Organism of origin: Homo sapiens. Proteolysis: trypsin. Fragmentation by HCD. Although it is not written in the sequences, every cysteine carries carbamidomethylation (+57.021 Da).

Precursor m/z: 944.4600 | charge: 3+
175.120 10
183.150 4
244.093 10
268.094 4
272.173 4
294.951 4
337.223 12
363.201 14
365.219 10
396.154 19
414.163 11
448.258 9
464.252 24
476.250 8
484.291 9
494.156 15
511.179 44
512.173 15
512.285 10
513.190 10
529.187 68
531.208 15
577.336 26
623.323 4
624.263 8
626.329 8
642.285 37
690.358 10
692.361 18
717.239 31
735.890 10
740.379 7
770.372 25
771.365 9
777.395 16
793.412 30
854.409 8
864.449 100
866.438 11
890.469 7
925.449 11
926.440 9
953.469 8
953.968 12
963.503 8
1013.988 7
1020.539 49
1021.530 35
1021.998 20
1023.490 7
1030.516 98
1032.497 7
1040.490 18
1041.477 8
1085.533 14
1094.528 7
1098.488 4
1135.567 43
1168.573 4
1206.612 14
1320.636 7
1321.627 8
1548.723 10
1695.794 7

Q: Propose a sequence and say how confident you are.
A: [Acetyl]-SGTQDIQPGPLFNNNADGVATDITSTR, 0.99

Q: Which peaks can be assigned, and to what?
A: 175.120 [y1], 363.201 [y3], 464.252 [y4], 577.336 [y5], 692.361 [y6], 793.412 [y7], 864.449 [y8], 963.503 [y9], 1020.539 [y10], 1135.567 [y11], 1206.612 [y12], 1320.636 [y13], 1548.723 [y15], 1695.794 [y16], 953.469 [y18^2+], 1030.516 [y20^2+], 1094.528 [y21^2+], 531.208 [b5], 926.440 [b9], 1023.490 [b10], 1021.998 [y20-NH3^2+], 1085.533 [y21-H2O^2+], 513.190 [b5-H2O], 244.093 [internal QD], 365.219 [internal PGPL], 953.968 [y18^2+ M+1]

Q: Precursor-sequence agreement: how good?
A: That is an error of +7.5 ppm, since the calculated m/z is 944.4529.

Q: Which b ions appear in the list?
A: b5, b9 and b10.

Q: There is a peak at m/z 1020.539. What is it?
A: You are looking at y10 at m/z 1020.539, which corresponds to the last 10 residues (GVATDITSTR), charge 1+.

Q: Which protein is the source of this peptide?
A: Zinc finger CCCH-type antiviral protein 1 (ZC3HAV1, Q7Z2W4), residues 417 to 443.